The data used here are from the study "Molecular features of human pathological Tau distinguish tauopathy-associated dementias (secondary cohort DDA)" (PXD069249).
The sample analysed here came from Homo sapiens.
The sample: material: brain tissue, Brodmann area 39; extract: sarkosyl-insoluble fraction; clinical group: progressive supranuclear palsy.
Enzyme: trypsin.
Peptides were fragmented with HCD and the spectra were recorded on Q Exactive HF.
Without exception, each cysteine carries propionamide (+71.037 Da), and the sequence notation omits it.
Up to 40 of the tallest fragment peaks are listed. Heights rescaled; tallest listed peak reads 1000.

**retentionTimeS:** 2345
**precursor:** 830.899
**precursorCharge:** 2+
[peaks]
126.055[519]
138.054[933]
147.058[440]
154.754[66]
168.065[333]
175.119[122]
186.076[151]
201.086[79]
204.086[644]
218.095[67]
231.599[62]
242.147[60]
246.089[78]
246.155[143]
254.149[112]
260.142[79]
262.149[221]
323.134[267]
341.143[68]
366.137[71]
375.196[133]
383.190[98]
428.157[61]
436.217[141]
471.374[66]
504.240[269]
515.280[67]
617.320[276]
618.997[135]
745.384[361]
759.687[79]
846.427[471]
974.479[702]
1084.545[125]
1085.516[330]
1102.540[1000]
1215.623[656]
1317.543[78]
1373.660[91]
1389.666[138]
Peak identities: y9 at 1102.540, y8 at 974.479, y10 at 1215.623, y7 at 846.427, y6 at 745.384, y9-NH3 at 1085.516, y5 at 617.320, y4 at 504.240, y2 at 246.155, y11 at 1389.666, y3 at 375.196, y9-H2O at 1084.545, y1 at 175.119, b2 at 201.086, int(AC) at 246.089, int(AC-CO) at 218.095, b4-H2O at 428.157, int(LQ) at 242.147
Peptide: EAACLQQTQIEEAR
How sure: confident
Calculated mass: 1659.7886 Da
Matched intensity: 52%
Bond coverage: 12 of 13
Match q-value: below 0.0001
Protein: Agrin (AGRN, O00468)
Observed mass: 1659.783 Da